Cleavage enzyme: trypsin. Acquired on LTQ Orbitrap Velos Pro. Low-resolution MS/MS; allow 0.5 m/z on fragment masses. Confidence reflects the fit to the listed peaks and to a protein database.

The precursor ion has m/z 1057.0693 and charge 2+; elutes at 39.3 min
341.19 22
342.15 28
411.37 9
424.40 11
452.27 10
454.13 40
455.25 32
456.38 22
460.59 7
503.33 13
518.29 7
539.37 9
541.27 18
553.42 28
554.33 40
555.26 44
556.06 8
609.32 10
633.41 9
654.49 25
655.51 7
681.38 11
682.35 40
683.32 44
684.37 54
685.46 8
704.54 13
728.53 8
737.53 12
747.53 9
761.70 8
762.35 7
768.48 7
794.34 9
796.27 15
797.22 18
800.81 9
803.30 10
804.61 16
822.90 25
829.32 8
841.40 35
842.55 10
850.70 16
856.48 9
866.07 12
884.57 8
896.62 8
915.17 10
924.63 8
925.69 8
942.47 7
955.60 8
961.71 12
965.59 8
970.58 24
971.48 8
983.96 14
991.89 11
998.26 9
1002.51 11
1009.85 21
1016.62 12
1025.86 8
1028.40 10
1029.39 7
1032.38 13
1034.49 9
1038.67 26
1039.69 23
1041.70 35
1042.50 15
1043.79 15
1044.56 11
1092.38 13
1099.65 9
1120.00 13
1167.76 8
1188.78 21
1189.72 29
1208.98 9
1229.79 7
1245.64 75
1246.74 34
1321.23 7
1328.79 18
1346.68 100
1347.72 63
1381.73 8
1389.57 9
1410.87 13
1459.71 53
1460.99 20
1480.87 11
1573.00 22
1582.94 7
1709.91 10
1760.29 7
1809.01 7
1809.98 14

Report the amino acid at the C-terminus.
Lysine (K)

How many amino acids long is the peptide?
21 residues in total.

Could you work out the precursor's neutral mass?
Result 2112.124 Da; calc: (m/z − 1.00728) × 2.

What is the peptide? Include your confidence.
IAAVDALITGFAEHATQVGTK (prob. 0.99)

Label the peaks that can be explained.
452.27,b5-H2O
541.27,b6
633.41,y6
654.49,b7
655.51,b7 M+1
704.54,y7
841.40,y8
842.55,y8 M+1
925.69,b10
970.58,y9
971.48,y9 M+1
1041.70,y10
1188.78,y11
1245.64,y12
1246.74,y12 M+1
1328.79,y13-H2O
1346.68,y13
1347.72,y13 M+1
1381.73,a14
1459.71,y14
1480.87,b15
1573.00,y15
1709.91,b17
1809.01,b18

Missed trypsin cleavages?
Zero missed sites.

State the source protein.
Iron-siderophore ABC transporter substrate-binding protein (DSJ38_09950, A0AB73YC50), residues 201 to 221 (shared; other genes: 1).